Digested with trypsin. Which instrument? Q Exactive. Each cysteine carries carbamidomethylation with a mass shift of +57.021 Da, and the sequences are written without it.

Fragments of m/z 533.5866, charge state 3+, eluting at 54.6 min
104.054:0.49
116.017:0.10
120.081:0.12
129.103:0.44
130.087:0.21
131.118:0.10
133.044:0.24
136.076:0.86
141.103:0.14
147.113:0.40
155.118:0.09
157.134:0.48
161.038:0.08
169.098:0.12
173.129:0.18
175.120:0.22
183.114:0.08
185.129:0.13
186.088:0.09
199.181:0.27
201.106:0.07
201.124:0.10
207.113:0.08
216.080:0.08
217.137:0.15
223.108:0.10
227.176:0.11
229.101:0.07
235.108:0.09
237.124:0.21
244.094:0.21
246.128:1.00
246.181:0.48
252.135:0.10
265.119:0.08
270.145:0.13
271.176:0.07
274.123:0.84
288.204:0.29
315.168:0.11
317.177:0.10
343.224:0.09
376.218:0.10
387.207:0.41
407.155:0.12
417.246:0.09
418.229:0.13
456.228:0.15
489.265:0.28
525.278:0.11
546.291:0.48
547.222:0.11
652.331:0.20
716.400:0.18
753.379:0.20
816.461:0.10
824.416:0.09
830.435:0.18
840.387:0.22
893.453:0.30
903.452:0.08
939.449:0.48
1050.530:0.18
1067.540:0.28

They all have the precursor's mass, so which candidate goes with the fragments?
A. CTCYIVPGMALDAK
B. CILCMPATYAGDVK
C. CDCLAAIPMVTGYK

B
The number of matched b and y ions is 1 for A, 9 for B and 1 for C.

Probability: 0.99
Explained peaks: 246.128 a2 | 136.076 Imm-Y | 274.123 b2 | 104.054 Imm-M | 246.181 y2 | 129.103 y1-18 | 387.207 b3 | 147.113 y1 | 489.265 y5 | 133.044 a1 | 130.087 y1-17 | 237.124 int(TY-28) | 244.094 int(AGD) | 753.379 y7 | 652.331 y6 | 141.103 int(PA-28) | 270.145 int(PAT) | 418.229 y4 | 407.155 int(YAGD) | 169.098 int(PA) | 252.135 int(PAT-18) | 824.416 y8 | 235.108 int(YA) | 903.452 y9-18 | 207.113 int(YA-28) | 265.119 int(TY) | 229.101 int(MP) | 201.106 y4-17^2+
Apparently also in the isolation window: ILGQSSLANGIEEIR, charge 3, m/z 533.96; its peaks: 175.120 y1 | 227.176 b2 | 288.204 y2 | 417.246 y3 | 546.291 y4 | 716.400 y6 | 830.435 y7